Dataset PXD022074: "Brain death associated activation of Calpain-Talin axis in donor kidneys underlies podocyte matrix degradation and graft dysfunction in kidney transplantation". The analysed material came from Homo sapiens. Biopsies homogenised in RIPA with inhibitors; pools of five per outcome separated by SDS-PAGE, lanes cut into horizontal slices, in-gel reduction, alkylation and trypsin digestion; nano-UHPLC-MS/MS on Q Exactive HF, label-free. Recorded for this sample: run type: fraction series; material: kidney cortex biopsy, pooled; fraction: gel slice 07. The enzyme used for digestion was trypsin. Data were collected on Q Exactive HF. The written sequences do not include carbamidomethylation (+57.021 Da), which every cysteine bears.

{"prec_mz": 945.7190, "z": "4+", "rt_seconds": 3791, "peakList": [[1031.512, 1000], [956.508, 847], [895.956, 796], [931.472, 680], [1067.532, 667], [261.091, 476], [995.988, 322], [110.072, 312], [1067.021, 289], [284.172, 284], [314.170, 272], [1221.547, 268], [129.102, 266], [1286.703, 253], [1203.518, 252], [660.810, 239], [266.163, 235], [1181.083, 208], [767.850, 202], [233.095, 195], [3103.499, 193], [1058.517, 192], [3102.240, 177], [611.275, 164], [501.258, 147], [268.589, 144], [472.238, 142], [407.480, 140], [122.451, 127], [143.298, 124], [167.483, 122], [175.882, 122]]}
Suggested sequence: EMIESMKEGSVVVDLAAEAGGNFETTKPGELYIHK
P(correct): 90%
Lower-ranked matches: n/a
Modifications: none | Elemental formula: C165H263N41O56S2 | Error: +0.9 ppm | Matched intensity: 83% | Bond coverage: 13 of 34 | Organism: Homo sapiens | Residues whose order the peaks leave open: E1-M2, I3-V11, G20-E24, T25-K27, P28-I33, H34-K35
What each peak is: {"284.172": "y2", "956.508": "y8", "1286.703": "y11", "895.956": "y16^2", "931.472": "y17^2", "995.988": "y18^2", "1031.512": "y19^2", "1067.021": "y20^2", "1181.083": "y22^2", "261.091": "b2", "1221.547": "b11", "611.275": "b11^2", "660.810": "b12^2", "767.850": "b14^2", "129.102": "y1-H2O", "1058.517": "y20-NH3^2", "1203.518": "b11-H2O", "233.095": "a2", "314.170": "int. VVD", "110.072": "Imm-H", "1067.532": "y20^2 isotope"}